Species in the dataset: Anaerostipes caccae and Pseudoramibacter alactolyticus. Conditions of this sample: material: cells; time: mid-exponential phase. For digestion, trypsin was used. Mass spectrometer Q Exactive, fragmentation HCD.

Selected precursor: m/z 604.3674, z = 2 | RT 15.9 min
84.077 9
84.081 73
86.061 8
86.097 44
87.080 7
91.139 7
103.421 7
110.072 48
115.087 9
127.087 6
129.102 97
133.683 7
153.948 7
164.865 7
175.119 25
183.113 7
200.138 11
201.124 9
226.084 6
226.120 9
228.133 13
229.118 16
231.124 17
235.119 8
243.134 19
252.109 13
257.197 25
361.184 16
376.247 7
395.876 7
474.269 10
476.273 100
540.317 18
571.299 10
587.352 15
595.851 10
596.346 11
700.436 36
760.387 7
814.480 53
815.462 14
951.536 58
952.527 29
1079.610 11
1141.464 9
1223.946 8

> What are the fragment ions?
175.119	y1 +R
361.184	y3 +GE
474.269	y4 +I
587.352	y5 +L
700.436	y6 +L
814.480	y7 +N
951.536	y8 +H
476.273	y8^2
540.317	y9^2 +K
257.197	b2 +KK
376.247	b3-H2O
595.851	p-NH3^2
200.138	int(NL-CO)
228.133	int(NL)
252.109	int(HN)
84.081	imm K-NH3
86.097	imm L/I
110.072	imm H

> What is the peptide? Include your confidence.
{"KKHNLLIGER": 0.99}

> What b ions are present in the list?
b2.

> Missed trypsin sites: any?
Yes: after K1 and K2 (2 in all).

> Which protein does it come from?
Cell shape-determining protein MreB (mreB, B0MHP8, Anaerostipes caccae), residues 193 to 202.

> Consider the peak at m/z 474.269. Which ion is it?
Ion: y4. m/z: 474.269. Corresponds to the last 4 residues (IGER), charge 1+.